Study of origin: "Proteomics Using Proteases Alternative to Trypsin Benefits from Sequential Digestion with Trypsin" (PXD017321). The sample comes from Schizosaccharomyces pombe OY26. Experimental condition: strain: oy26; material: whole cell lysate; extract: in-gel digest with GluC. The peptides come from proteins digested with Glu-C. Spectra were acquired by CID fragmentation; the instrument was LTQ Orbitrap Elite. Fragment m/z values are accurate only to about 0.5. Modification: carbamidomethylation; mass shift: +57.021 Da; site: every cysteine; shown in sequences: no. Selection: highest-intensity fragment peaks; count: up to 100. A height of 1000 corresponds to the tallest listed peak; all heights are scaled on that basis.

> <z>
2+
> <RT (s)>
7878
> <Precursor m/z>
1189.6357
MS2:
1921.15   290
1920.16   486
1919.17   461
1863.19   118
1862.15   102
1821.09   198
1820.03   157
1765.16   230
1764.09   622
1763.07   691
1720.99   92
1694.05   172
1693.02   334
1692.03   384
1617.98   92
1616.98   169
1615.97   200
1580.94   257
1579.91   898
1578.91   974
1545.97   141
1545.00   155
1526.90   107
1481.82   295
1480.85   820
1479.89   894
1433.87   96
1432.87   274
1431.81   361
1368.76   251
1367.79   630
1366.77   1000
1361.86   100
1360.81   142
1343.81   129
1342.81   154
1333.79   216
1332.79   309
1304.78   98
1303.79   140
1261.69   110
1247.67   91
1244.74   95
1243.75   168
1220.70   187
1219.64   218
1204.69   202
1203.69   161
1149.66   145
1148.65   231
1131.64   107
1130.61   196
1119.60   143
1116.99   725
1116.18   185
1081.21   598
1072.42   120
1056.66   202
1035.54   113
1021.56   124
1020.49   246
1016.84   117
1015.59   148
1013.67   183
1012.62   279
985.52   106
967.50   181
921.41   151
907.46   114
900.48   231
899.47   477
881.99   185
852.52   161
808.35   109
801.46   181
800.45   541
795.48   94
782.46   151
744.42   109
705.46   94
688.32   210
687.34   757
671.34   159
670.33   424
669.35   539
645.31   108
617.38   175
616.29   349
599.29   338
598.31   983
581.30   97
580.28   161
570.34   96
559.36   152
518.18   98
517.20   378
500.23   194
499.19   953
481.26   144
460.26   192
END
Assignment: (ac)-STANTVAIVIYSTYGHVVKLAE
Est. probability: 99%
Chemical formula: C108H172N26O34 | Error: +1.6 ppm | Share of listed intensity explained: 61% | Cleavages seen: 13 of 21 | Source protein: P25 protein (obr1, P30821) | Location: 2-23 | Taxon: Schizosaccharomyces pombe | Precursor neutral mass: 2377.257 Da | Residues whose order the peaks leave open: S1-T5, S12-T13, K19-E22
Ions assigned:
  460.26 y4
  499.19 b5-H2O
  517.20 b5
  518.18 b5 isotope
  559.36 y5
  598.31 b6-H2O
  599.29 b6-H2O isotope
  616.29 b6
  617.38 b6 isotope
  669.35 b7-H2O
  687.34 b7
  688.32 b7 isotope
  782.46 b8-H2O
  795.48 y7
  800.45 b8
  801.46 b8 isotope
  852.52 y8
  899.47 b9
  900.48 b9 isotope
  1012.62 b10
  1013.67 b10 isotope
  1015.59 y9
  1116.18 b21++ or y21-H2O++
  1203.69 y11
  1366.77 y12
  1367.79 y12 isotope
  1479.89 y13
  1480.85 y13 isotope
  1526.90 b14
  1578.91 y14
  1579.91 y14 isotope
  1692.03 y15
  1693.02 y15 isotope
  1720.99 b16
  1763.07 y16
  1764.09 y16 isotope
  1820.03 b17
  1821.09 b17 isotope
  1862.15 y17
  1863.19 y17 isotope
  1919.17 b18
  1920.16 b18 isotope